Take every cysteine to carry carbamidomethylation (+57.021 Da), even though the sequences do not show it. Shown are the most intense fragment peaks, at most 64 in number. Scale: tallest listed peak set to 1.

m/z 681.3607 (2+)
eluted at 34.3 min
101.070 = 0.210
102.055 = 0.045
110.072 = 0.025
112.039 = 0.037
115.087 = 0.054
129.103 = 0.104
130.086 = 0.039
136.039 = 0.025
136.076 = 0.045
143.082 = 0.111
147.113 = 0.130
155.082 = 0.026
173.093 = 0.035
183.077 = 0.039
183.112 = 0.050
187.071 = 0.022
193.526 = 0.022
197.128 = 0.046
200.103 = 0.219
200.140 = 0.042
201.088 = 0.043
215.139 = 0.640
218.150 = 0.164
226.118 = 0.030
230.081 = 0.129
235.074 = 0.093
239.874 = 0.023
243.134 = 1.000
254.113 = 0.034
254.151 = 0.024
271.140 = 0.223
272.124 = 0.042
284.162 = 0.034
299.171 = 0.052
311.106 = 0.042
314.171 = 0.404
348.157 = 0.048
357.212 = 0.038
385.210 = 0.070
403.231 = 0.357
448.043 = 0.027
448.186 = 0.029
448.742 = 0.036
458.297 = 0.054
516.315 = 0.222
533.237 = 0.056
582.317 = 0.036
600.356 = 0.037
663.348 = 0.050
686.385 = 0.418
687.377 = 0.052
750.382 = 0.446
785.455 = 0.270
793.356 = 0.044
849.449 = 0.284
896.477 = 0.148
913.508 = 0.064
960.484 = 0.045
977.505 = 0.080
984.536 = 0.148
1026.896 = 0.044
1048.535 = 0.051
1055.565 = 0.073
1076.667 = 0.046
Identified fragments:
y1: 147.113
y2: 218.150
y4: 403.231
y5: 516.315
y6: 663.348
y7: 750.382
y8: 849.449
y9: 977.505
y10: 1048.535
b2: 243.134
b3: 314.171
b4: 385.210
y1-H2O: 129.103
y1-NH3: 130.086
y2-H2O: 200.140
y7-CH4SO: 686.385
y8-CH4SO: 785.455
y9-CH4SO: 913.508
y9-NH3: 960.484
a2: 215.139
a4: 357.212
internal AA-CO: 115.087
internal AA: 143.082
internal EA-CO: 173.093
internal EA-H2O: 183.077
internal AQ: 200.103
internal EA: 201.088
internal SM[Oxidation]: 235.074
internal EAA-H2O: 254.113
internal AAQ: 271.140
internal EAA: 272.124
internal AQV: 299.171
internal SM[Oxidation]L: 348.157
Imm-Q: 101.070
Imm-E: 102.055
Peptide call: LEAAQVSM[Oxidation]LGQAK 0.99
Chemical formula: C57H100N16O20S; Calculated mass: 1360.7021 Da; Precursor mass error: +3.5 ppm; Bonds covered: 10 of 12

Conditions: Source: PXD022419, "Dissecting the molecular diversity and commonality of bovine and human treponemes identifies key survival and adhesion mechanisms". Sample details: organism: Treponema pedis; material: cell pellet. Proteins were subjected to digestion with trypsin. Data acquired on Q Exactive.